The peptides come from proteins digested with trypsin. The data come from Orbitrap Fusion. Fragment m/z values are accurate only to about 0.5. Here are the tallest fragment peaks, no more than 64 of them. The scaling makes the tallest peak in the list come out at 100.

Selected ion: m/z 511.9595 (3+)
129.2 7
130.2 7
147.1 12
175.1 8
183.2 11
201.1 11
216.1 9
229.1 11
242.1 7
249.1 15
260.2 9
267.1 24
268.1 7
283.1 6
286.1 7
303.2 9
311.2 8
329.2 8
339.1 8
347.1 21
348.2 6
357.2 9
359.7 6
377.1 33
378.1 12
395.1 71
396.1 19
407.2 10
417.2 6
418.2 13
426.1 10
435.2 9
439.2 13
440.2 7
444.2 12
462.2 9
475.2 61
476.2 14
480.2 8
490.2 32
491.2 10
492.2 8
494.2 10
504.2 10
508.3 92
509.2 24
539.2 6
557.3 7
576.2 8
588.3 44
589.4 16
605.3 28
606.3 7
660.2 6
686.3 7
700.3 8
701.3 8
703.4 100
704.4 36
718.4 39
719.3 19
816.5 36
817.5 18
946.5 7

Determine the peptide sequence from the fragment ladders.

At charge 3+, a precursor m/z of 511.9595 gives a neutral mass of 1532.857 Da.

From a start of water plus a proton (19.018), the y ions read from the C-terminal end:
y1 147.1: +128.1 = K/Q
y2 260.2: +113.1 = L/I
y3 347.1: +86.9 = S
y4 418.2: +71.1 = A
y5 475.2: +57.0 = G
y6 588.3: +113.1 = L/I
y7 703.4: +115.1 = D
y8 816.5: +113.1 = L/I
Last y ion to MH+: 717.4 = an unassigned stretch

Take a proton (1.007) as the start and read the b series from the N-terminus:
b2 267.1: +266.1 = possibly E + H (order not shown)
b3 395.1: +128.0 = K/Q
b4 508.3: +113.2 = L/I
b5 605.3: +97.0 = P
b6 718.4: +113.1 = L/I
b8 946.5: +228.1 = possibly D + L/I, or E + V, or M + P, or N + N (order not shown)

That gives {266.1}(K/Q)LPLLDLGASL(K/Q); these steps do not settle the rest. Each L may be isoleucine.

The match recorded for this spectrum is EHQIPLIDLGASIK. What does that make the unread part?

Gap 266.1 -> EH (266.102)
The whole peptide comes to 1532.856 Da, against 1532.857 measured.

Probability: 0.99
Peaks accounted for: [(703.4, "y7"), (508.3, "b4"), (395.1, "b3"), (475.2, "y5"), (588.3, "y6"), (718.4, "b6"), (704.4, "y7 M+1"), (816.5, "y8"), (377.1, "b3-H2O"), (490.2, "b4-H2O"), (605.3, "b5"), (267.1, "b2"), (509.2, "b4 M+1"), (347.1, "y3"), (396.1, "b3 M+1"), (719.3, "b6 M+1"), (817.5, "y8 M+1"), (589.4, "y6 M+1"), (249.1, "b2-H2O"), (476.2, "y5 M+1"), (418.2, "y4"), (147.1, "y1"), (260.2, "y2"), (303.2, "b5 2+"), (700.3, "b6-H2O"), (329.2, "y3-H2O"), (480.2, "a4"), (242.1, "y2-H2O"), (606.3, "b5 M+1"), (946.5, "b8"), (686.3, "y7-NH3"), (359.7, "b6 2+")]